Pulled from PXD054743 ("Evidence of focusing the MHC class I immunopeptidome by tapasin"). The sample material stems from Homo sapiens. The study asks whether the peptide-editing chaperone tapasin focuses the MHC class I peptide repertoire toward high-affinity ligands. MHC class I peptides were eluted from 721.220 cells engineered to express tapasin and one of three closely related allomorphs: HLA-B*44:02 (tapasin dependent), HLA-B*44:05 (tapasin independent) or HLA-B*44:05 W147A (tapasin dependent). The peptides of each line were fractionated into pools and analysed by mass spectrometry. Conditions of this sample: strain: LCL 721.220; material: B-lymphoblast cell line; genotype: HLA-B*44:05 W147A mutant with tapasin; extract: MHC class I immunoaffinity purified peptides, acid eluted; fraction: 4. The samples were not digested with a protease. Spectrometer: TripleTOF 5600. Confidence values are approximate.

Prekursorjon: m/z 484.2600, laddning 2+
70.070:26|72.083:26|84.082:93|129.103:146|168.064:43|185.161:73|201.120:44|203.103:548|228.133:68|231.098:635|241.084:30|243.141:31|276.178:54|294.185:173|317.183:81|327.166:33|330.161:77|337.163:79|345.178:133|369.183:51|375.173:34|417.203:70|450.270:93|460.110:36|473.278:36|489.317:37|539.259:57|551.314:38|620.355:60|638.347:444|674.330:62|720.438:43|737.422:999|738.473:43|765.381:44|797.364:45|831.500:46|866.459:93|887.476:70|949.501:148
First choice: TEVSTGVKF
Certainty: very high
Could also be: nothing close
PTMs: none
Molecular formula: C43H70N10O15
Theoretical neutral mass: 966.5022 Da
Share of listed intensity explained: 72%
Bond coverage: 6 of 8
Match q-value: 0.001
Measured neutral mass: 966.505 Da
Fragment annotation:
70.070:26 = ?|72.083:26 = immonium V|84.082:93 = immonium K-NH3|129.103:146 = ?|168.064:43 = ?|185.161:73 = ?|201.120:44 = ?|203.103:548 = a2+|228.133:68 = ?|231.098:635 = b2+|241.084:30 = ?|243.141:31 = ?|276.178:54 = ?|294.185:173 = y2+|317.183:81 = ?|327.166:33 = ?|330.161:77 = b3+|337.163:79 = ?|345.178:133 = int(VSTG)|369.183:51 = ?|375.173:34 = ?|417.203:70 = b4+|450.270:93 = y4+|460.110:36 = ?|473.278:36 = ?|489.317:37 = ?|539.259:57 = ?|551.314:38 = y5+|620.355:60 = y6-H2O+|638.347:444 = y6+|674.330:62 = b7+|720.438:43 = ?|737.422:999 = y7+|738.473:43 = ?|765.381:44 = ?|797.364:45 = ?|831.500:46 = ?|866.459:93 = y8+|887.476:70 = ?|949.501:148 = ?